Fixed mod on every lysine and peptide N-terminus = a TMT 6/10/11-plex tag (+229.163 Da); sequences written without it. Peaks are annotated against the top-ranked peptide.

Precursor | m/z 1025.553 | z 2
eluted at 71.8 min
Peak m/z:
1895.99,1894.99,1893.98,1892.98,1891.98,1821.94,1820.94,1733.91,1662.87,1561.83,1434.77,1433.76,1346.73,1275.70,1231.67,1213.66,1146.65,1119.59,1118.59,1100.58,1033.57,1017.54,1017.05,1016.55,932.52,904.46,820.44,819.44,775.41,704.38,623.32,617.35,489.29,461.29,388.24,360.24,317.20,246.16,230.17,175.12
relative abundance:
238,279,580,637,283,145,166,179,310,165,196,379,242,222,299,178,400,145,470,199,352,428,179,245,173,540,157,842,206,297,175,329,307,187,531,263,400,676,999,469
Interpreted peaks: 904.46 b6 | 175.12 y1 | 1017.54 y9 | 1146.65 y10 | 1033.57 b7 | 1231.67 b9-NH3 | 704.38 b4 | 1016.55 precursor-H2O++ | 1346.73 y12 | 1275.70 y11 | 775.41 b5
Proposed peptides: {"VYVIAEESQLRSAISR": "35%", "PPISDMFTDLKDGR": "10%"}
Different peptides fit this precursor.
Observed mass: 2049.091 Da

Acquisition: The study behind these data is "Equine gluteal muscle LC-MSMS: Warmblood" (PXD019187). Species of origin: Equus caballus. Sample details: strain: Warmblood; material: gluteus medius muscle; mixed groups: myofibrillar myopathy and control horses in one TMT10 set; extract: RIPA buffer protein extract, tryptic peptides. The protease used was trypsin. Data acquired on Q Exactive HF. Fragment masses are of low resolution, good to about 0.5 m/z.